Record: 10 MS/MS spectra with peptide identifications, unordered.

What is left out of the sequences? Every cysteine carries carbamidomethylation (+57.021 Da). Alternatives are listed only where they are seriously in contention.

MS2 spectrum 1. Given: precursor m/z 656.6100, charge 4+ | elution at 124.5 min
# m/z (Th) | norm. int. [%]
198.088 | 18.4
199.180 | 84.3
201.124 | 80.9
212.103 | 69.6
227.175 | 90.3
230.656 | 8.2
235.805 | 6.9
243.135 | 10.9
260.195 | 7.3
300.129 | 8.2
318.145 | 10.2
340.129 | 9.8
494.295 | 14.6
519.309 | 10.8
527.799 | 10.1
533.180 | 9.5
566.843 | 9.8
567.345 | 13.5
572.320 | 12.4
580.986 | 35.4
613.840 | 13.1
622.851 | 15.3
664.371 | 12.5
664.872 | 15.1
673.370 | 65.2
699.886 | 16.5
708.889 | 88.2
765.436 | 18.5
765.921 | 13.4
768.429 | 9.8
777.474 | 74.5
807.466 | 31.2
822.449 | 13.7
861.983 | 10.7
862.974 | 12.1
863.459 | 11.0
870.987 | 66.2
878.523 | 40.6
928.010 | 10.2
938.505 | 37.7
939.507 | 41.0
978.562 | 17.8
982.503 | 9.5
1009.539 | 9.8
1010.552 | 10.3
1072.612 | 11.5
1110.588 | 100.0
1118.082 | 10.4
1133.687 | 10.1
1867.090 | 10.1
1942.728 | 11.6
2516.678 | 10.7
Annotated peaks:
567.345,y5
777.474,y7
878.523,y8
1072.612,y10
572.320,y11^2
622.851,y12^2
673.370,y13^2
708.889,y14^2
765.436,y15^2
822.449,y16^2
870.987,y17^2
580.986,y17^3
928.010,y18^2
227.175,b2
768.429,b7
527.799,y10-H2O^2
613.840,y12-H2O^2
664.371,y13-H2O^2
699.886,y14-H2O^2
861.983,y17-H2O^2
199.180,a2
212.103,internal NP
243.135,internal LE
300.129,internal NNA
664.872,y13-H2O^2 iso1
Leading candidate: LLLENNANPNLATTAGHTPLHIAAR isolated at M+1 0.90
Modified residues: none
Matched intensity: 60%
Neutral mass: 2622.411 Da (M+1 peak)
Order taken from the database: L3-A7, G16-H17, P19-L20, H21-R25

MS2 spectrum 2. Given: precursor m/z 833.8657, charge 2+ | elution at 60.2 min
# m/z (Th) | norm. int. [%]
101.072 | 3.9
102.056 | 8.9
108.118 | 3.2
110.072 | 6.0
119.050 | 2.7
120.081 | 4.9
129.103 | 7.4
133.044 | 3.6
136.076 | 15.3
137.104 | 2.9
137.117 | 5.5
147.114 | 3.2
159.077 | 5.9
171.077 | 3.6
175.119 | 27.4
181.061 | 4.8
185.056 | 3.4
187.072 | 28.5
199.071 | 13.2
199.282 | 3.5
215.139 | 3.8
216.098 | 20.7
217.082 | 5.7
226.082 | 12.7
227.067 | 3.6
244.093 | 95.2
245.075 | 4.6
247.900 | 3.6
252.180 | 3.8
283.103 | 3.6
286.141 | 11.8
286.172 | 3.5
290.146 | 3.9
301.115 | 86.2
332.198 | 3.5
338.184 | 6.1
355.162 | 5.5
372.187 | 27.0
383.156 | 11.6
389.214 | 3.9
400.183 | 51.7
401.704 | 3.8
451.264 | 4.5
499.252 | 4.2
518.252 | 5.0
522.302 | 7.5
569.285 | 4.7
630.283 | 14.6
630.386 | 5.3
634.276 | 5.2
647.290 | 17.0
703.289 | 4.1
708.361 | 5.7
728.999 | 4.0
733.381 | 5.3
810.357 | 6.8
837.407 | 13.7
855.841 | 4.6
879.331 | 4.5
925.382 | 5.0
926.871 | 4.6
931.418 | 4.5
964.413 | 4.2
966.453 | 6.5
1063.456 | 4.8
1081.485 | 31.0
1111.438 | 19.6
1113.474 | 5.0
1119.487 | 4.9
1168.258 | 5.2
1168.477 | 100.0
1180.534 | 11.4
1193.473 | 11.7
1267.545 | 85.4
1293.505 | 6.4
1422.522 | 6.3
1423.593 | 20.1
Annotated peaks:
175.119,y1
290.146,y2
389.214,y3
518.252,y4
810.357,y6
925.382,y7
1168.477,y10
1267.545,y11
634.276,y11^2
244.093,b2
301.115,b3
400.183,b4
499.252,b5
372.187,y3-NH3
226.082,b2-H2O
227.067,b2-NH3
283.103,b3-H2O
383.156,b4-NH3
216.098,a2
159.077,internal EG-CO
187.072,internal EG
217.082,internal ED-CO
245.075,internal ED
286.141,internal EGV
102.056,immonium E
136.076,immonium Y
Leading candidate: NEGVVGGEDYEEVDR 0.99
Modified residues: none
Precursor mass error: +3.0 ppm
Matched intensity: 65%
Neutral mass: 1665.717 Da
Order taken from the database: N1-E2, G6-E8, Y10-E11

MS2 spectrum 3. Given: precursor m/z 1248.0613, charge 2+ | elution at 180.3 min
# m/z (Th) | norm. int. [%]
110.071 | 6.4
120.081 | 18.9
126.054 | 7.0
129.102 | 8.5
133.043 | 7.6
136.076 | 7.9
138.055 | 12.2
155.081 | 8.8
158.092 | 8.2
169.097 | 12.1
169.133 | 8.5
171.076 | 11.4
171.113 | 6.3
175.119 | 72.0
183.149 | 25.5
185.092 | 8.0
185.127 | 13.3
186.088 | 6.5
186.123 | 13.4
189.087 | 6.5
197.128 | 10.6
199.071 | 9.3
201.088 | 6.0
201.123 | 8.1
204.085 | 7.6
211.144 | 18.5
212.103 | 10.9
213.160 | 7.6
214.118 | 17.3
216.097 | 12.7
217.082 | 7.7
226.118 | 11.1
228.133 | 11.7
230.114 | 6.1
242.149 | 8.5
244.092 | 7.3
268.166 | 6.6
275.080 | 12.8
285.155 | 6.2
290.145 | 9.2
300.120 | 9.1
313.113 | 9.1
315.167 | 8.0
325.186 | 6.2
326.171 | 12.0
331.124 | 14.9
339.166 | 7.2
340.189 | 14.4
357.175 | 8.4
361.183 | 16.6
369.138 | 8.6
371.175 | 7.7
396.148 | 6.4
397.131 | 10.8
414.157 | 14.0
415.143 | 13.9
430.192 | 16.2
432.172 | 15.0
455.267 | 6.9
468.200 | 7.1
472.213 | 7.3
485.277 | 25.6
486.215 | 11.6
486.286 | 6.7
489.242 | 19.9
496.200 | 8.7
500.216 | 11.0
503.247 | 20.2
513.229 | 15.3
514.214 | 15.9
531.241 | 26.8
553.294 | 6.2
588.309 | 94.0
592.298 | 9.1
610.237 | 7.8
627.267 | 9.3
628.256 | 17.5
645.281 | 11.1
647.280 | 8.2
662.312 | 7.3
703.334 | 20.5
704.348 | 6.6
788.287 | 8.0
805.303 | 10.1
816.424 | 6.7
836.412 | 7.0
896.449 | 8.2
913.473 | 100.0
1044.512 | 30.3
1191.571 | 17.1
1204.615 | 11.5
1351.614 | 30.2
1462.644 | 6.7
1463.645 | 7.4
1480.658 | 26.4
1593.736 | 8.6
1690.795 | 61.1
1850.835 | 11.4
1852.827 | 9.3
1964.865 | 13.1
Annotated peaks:
175.119,y1
290.145,y2
361.183,y3
489.242,y4
588.309,y5
703.334,y6
816.424,y7
913.473,y8
1044.512,y9
1191.571,y10
1351.614,y11
1480.658,y12
1593.736,y13
1690.795,y14
1850.835,y15
1964.865,y16
217.082,b2
432.172,b4
531.241,b5
645.281,b6
805.303,b7
158.092,y1-NH3
472.213,y4-NH3
896.449,y8-NH3
1462.644,y12-H2O
1463.645,y12-NH3
199.071,b2-H2O
300.120,b3-H2O
414.157,b4-H2O
415.143,b4-NH3
513.229,b5-H2O
514.214,b5-NH3
627.267,b6-H2O
628.256,b6-NH3
788.287,b7-NH3
189.087,a2
503.247,a5
183.149,internal PI-CO
186.123,internal NV-CO
211.144,internal PI
214.118,internal NV
216.097,internal TN
228.133,internal VQ
275.080,internal NC
313.113,internal N[+0.9840]TN-H2O
315.167,internal TNV
326.171,internal PLD
331.124,internal N[+0.9840]TN
340.189,internal PIE
371.175,internal CPI
430.192,internal N[+0.9840]TNV
500.216,internal CPIE
553.294,internal PLDVQ
120.081,immonium F
133.043,immonium C(cam)
Leading candidate: TN[+0.9840]TNVNCPIECFMPLDVQADR 0.95
Modified residues: deamidation on N2
Precursor mass error: +6.2 ppm
Matched intensity: 72%
Neutral mass: 2494.108 Da
Order taken from the database: T1-N2, T3-N4

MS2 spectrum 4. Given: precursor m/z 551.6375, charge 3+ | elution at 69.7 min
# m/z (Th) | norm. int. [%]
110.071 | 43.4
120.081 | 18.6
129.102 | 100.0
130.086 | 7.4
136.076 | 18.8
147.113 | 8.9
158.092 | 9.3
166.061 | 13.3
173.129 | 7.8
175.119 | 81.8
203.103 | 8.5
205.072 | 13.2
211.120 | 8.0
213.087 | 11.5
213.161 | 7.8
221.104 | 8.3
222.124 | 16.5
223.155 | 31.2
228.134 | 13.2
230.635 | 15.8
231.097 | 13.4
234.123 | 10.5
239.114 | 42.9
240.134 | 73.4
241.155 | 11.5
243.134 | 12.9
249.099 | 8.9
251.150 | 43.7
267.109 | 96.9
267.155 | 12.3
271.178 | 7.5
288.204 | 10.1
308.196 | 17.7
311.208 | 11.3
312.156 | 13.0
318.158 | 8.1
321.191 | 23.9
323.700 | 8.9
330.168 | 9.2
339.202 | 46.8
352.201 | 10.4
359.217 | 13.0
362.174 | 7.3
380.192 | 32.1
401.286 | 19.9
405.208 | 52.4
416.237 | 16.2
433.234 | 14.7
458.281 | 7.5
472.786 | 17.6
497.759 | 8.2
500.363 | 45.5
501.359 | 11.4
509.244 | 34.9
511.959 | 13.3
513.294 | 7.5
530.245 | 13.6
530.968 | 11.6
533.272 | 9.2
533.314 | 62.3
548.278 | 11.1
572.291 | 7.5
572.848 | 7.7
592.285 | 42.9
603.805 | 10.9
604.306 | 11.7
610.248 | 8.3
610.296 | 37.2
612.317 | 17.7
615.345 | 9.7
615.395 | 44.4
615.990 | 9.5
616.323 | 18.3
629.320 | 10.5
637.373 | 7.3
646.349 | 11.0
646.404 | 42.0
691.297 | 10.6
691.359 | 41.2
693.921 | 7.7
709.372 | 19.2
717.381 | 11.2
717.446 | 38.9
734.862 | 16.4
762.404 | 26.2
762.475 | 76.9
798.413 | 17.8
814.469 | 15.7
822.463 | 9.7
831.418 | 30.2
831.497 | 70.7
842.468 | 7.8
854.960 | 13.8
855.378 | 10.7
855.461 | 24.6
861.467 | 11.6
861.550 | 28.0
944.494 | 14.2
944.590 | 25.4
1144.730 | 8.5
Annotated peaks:
175.119,y1
405.208,y3
533.314,y4
267.155,y4^2
323.700,y5^2
359.217,y6^2
416.237,y7^2
472.786,y8^2
572.848,y10^2
509.244,b4
158.092,y1-NH3
110.071,immonium H
Leading candidate: [+42.0106]-THIDTVINALKTER 0.99
Modified residues: acetylation on the N-terminus
Precursor mass error: +0.8 ppm
Matched intensity: 17%
Neutral mass: 1651.891 Da
Order taken from the database: T1-D4, T5-V6, T12-E13

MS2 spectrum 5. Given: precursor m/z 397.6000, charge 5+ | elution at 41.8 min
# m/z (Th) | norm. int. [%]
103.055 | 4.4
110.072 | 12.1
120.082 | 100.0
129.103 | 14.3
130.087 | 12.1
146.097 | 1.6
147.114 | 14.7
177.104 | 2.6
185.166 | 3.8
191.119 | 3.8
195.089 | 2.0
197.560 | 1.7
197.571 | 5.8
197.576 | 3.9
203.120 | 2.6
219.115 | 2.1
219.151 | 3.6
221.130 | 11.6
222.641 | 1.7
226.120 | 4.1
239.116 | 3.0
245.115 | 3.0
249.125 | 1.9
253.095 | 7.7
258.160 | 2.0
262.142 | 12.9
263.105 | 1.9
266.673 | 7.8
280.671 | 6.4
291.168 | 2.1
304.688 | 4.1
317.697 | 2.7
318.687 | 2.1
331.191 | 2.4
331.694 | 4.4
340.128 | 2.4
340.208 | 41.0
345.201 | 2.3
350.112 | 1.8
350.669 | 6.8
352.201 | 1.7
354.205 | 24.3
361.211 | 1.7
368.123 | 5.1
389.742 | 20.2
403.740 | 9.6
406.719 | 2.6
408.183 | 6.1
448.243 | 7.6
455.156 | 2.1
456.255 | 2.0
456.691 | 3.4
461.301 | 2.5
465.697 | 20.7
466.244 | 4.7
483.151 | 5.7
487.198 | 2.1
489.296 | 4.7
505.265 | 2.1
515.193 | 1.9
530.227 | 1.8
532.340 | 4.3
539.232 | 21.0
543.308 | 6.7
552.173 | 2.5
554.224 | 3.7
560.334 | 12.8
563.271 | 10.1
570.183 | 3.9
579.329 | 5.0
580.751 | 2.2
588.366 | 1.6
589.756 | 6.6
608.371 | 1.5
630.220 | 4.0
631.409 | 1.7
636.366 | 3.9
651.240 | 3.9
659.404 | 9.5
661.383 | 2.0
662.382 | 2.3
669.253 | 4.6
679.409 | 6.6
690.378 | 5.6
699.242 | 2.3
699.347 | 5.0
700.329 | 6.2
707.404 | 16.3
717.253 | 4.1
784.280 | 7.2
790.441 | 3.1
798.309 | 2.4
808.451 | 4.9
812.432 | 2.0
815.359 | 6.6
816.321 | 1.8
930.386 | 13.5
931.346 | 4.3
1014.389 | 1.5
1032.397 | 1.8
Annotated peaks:
147.114,y1
262.142,y2
361.211,y3
448.243,y4
563.271,y5
700.329,y6
350.669,y6^2
815.359,y7
408.183,y7^2
930.386,y8
465.697,y8^2
539.232,y9^2
589.756,y10^2
489.296,b4
560.334,b5
280.671,b5^2
707.404,b6
354.205,b6^2
403.740,b7^2
352.201,b9^3
129.103,y1-H2O
130.087,y1-NH3
245.115,y2-NH3
456.691,y8-H2O^2
530.227,y9-H2O^2
580.751,y10-H2O^2
543.308,b5-NH3
690.378,b6-NH3
345.201,b6-H2O^2
461.301,a4
532.340,a5
679.409,a6
191.119,internal FA-CO
219.115,internal FA
221.130,internal TF-CO
249.125,internal TF
253.095,internal DH
263.105,internal FD
340.128,internal HDS
368.123,internal DDH
455.156,internal DHDS
483.151,internal DDHD
515.193,internal FDDH
110.072,immonium H
120.082,immonium F
Leading candidate: KRGFAFVTFDDHDSVDK 0.99
Modified residues: none
Precursor mass error: +7.5 ppm
Matched intensity: 65%
Neutral mass: 1982.964 Da
Order taken from the database: K1-F4

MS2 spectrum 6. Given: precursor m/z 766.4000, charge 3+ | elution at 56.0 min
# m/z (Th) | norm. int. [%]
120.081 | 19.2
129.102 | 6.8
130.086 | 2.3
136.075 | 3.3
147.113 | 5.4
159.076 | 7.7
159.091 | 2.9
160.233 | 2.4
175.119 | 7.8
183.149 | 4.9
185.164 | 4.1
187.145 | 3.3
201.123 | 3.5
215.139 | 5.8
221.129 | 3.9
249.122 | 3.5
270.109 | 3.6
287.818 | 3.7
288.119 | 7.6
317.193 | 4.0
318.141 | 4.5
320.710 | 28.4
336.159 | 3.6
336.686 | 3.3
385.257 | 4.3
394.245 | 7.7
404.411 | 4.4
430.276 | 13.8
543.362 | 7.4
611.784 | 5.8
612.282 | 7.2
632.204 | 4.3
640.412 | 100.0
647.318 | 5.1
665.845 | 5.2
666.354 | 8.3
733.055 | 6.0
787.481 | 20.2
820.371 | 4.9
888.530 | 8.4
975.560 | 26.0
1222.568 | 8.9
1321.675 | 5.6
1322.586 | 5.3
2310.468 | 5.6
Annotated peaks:
175.119,y1
317.193,y3
430.276,y4
543.362,y5
640.412,y6
320.710,y6^2
787.481,y7
394.245,y7^2
888.530,y8
975.560,y9
159.076,b2
288.119,b3
1222.568,b11
611.784,b11^2
270.109,b3-H2O
820.371,b15-NH3^2
201.123,internal SL
221.129,internal TF-CO
249.122,internal TF
120.081,immonium F
612.282,b11^2 iso1
Leading candidate: TGETQSLFKDDVSTFPLIAAR isolated at M+1 0.90
Modified residues: none
Matched intensity: 73%
Neutral mass: 2296.178 Da (M+1 peak)
Order taken from the database: T1-G2, T4-D11

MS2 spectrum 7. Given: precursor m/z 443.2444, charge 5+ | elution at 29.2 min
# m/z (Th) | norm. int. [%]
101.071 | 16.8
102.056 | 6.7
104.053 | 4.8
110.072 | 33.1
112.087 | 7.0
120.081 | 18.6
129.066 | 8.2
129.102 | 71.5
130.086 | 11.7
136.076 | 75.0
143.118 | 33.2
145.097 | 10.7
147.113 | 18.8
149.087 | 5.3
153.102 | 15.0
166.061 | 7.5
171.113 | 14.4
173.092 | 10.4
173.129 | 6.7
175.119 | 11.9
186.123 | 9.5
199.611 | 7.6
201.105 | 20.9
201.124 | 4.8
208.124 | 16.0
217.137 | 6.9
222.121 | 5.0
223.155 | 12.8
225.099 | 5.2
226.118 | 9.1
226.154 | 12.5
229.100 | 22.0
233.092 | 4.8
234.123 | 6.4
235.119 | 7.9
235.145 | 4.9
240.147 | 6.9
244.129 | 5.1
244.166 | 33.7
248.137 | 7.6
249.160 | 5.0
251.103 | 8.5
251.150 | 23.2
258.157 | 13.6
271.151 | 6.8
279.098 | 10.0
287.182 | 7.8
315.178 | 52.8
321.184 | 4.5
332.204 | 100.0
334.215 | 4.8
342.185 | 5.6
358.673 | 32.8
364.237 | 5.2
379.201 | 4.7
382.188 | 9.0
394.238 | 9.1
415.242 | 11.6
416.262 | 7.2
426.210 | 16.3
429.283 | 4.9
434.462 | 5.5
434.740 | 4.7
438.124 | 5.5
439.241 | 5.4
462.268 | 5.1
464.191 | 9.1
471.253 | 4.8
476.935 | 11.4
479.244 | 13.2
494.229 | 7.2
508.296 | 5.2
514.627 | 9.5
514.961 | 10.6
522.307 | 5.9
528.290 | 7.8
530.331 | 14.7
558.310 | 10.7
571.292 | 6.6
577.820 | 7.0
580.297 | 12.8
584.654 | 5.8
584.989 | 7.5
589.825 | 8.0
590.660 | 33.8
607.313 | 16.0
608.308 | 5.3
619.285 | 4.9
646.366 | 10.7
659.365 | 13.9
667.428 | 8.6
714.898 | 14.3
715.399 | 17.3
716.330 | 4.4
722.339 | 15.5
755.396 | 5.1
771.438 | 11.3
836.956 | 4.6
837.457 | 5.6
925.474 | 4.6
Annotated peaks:
147.113,y1
244.166,y2
429.283,y4
530.331,y5
659.365,y6
394.238,y7^2
508.296,y9^2
589.825,y10^2
646.366,y11^2
714.898,y12^2
476.935,y12^3
771.438,y13^2
514.627,y13^3
836.956,y14^2
558.310,y14^3
590.660,y15^3
258.157,b2
315.178,b3
222.121,b4^2
129.102,y1-H2O
130.086,y1-NH3
226.154,y2-H2O
321.184,y6-H2O^2
240.147,b2-H2O
149.087,b3-H2O^2
426.210,b4-NH3
287.182,a3
342.185,internal PMI
364.237,internal IHI
382.188,internal MIH
479.244,internal PMIH
755.396,internal PMIHIY
101.071,immonium Q
102.056,immonium E
104.053,immonium M
110.072,immonium H
112.087,immonium R-NH3
136.076,immonium Y
514.961,y13^3 iso1
715.399,y12^2 iso1
837.457,y14^2 iso1
Leading candidate: RTGQPMIHIYLDKETGKPK 0.99
Modified residues: none
Precursor mass error: +1.0 ppm
Matched intensity: 49%
Neutral mass: 2211.186 Da
Order taken from the database: R1-T2, L11-D12, G16-K17

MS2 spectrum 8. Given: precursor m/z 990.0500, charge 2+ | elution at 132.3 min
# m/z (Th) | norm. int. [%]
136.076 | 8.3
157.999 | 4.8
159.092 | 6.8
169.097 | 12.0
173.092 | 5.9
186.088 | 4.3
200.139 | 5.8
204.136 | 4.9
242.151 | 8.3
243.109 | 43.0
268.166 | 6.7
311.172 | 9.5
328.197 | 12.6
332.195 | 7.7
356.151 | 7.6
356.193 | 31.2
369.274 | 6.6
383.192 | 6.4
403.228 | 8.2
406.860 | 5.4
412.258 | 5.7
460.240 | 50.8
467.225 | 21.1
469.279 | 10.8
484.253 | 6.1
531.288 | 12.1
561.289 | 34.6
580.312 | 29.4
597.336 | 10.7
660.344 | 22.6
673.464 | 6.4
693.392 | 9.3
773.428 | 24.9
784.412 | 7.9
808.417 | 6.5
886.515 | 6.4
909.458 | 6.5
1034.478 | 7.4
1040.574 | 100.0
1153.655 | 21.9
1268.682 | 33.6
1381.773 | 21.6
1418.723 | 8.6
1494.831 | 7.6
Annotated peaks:
204.136,y2
332.195,y3
403.228,y4
531.288,y6
660.344,y7
773.428,y8
886.515,y9
1040.574,y11
1153.655,y12
1268.682,y13
1381.773,y14
1494.831,y15
243.109,b3
356.193,b4
484.253,b5
597.336,b6
467.225,b5-NH3
580.312,b6-NH3
693.392,b7-NH3
808.417,b8-NH3
328.197,a4
186.088,internal AN
242.151,internal IQ
268.166,internal LPG
383.192,internal DLPG
469.279,internal NIQL
Leading candidate: GANIQLLDLPGIIEGAAQGK isolated at M+1 0.90
Modified residues: none
Matched intensity: 70%
Neutral mass: 1978.085 Da (M+1 peak)
Order taken from the database: G1-N3, P10-G11, G15-A16, G19-K20

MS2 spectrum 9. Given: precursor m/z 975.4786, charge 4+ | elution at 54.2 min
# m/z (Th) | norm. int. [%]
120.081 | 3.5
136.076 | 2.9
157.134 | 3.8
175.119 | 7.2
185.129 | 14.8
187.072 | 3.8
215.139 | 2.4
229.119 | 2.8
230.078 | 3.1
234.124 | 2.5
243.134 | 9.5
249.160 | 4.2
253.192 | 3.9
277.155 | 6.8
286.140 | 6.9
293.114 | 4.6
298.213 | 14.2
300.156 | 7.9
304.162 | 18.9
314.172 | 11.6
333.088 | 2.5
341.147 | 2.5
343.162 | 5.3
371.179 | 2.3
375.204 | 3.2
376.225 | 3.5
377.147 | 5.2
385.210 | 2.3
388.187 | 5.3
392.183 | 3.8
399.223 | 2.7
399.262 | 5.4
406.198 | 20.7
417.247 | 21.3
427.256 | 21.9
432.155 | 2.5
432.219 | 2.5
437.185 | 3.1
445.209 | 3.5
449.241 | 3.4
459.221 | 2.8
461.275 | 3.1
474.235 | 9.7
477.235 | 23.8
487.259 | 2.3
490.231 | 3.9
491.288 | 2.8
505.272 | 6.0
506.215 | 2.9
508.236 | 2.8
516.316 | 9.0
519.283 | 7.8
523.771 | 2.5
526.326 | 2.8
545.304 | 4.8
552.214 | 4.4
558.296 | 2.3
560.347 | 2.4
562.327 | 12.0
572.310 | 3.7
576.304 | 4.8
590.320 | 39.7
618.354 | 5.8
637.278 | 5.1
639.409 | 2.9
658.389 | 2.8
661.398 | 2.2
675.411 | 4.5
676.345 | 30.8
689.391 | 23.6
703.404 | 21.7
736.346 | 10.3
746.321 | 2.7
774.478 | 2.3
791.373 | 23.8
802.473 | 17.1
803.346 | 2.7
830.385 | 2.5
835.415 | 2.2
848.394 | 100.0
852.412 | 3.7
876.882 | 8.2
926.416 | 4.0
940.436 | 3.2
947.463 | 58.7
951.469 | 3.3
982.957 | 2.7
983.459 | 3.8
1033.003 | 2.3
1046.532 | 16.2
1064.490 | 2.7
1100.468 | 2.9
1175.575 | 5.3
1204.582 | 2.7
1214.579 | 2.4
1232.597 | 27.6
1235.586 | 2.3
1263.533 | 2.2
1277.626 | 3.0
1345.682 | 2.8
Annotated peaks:
175.119,y1
304.162,y2
417.247,y3
516.316,y4
676.345,y5
791.373,y6
848.394,y7
947.463,y8
474.235,y8^2
1046.532,y9
523.771,y9^2
1175.575,y10
1232.597,y11
1345.682,y12
185.129,b2
298.213,b3
427.256,b4
590.320,b5
703.404,b6
802.473,b7
951.469,b16^2
1033.003,b17^2
1277.626,b21^2
830.385,y7-H2O
1214.579,y11-H2O
852.412,y15-H2O^2
572.310,b5-H2O
157.134,a2
399.262,a4
562.327,a5
675.411,a6
774.478,a7
187.072,internal GE
215.139,internal LE-CO
229.119,internal EV
230.078,internal DN
243.134,internal LE
249.160,internal YI-CO
277.155,internal YI
286.140,internal EVG
293.114,internal EY
300.156,internal LGE
314.172,internal ALE
333.088,internal GDC
343.162,internal LDN
371.179,internal PCL
375.204,internal NFL
376.225,internal YIV
377.147,internal DNF
385.210,internal GEVV
388.187,internal LEY-H2O
392.183,internal YLD
399.223,internal LGEV
406.198,internal LEY
432.155,internal VGDC
437.185,internal CYL
477.235,internal ALEY
490.231,internal LDNF
508.236,internal PCLH
519.283,internal LEYI
552.214,internal CYLD
637.278,internal PCLHE
736.346,internal PCLHEV
120.081,immonium F
136.076,immonium Y
Leading candidate: IALEYIVPCLHEVGFCYLDNFLGEVVGDCVLER 0.99
Modified residues: only the fixed ones
Precursor mass error: +1.9 ppm
Matched intensity: 84%
Neutral mass: 3897.885 Da
Order taken from the database: I1-A2, P8-C16, L18-F21

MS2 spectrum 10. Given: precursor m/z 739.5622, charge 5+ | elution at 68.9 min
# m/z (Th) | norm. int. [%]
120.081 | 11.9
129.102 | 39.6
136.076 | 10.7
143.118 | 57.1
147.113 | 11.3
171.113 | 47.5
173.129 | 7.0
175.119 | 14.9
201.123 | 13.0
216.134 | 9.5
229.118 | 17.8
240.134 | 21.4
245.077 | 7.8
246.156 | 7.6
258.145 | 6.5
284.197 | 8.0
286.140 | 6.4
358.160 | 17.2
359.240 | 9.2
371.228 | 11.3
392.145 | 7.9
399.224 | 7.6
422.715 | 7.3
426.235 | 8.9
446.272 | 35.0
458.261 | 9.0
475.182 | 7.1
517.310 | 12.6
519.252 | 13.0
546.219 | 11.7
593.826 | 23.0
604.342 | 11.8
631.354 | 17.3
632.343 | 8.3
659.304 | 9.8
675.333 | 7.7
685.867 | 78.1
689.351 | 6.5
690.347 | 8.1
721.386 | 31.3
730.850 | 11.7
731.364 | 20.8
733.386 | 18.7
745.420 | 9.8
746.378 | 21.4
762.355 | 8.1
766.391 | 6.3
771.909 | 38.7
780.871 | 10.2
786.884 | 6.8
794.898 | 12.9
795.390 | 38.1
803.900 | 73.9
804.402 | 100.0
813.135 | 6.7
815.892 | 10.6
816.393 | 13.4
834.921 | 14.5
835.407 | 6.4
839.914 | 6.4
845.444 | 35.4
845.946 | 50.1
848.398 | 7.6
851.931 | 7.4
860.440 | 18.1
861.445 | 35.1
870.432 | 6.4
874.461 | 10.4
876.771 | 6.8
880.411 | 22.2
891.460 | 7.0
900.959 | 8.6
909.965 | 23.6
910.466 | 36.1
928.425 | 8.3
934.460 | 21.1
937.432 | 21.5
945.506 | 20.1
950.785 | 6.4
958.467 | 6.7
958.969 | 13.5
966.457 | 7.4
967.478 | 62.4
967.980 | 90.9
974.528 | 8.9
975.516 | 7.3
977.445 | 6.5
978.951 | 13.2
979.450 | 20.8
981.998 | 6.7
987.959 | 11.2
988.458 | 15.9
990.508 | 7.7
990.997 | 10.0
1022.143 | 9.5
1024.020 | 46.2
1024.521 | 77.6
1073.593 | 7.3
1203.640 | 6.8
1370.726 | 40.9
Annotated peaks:
175.119,y1
246.156,y2
359.240,y3
446.272,y4
517.310,y5
631.354,y6
746.378,y7
845.444,y8
803.900,y14^2
860.440,y15^2
967.980,y17^2
258.145,b2
371.228,b3
815.892,b13^2
880.411,b14^2
937.432,b15^2
987.959,b16^2
731.364,y13-NH3^2
794.898,y14-H2O^2
795.390,y14-NH3^2
851.931,y15-NH3^2
240.134,b2-H2O
928.425,b15-H2O^2
978.951,b16-H2O^2
979.450,b16-NH3^2
120.081,immonium F
804.402,y14^2 iso1
816.393,b13^2 iso1
988.458,b16^2 iso1
Leading candidate: EKLQEEM[+15.9949]LQREEAENTLQSFRQDVDNASLAR 0.99
Modified residues: oxidation on M7
Precursor mass error: +1.2 ppm
Matched intensity: 37%
Neutral mass: 3692.775 Da
Order taken from the database: E1-K2, Q4-A13, Q18-D23

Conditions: Species sampled: Homo sapiens. Proteolysis was carried out with trypsin. Fragmented using HCD.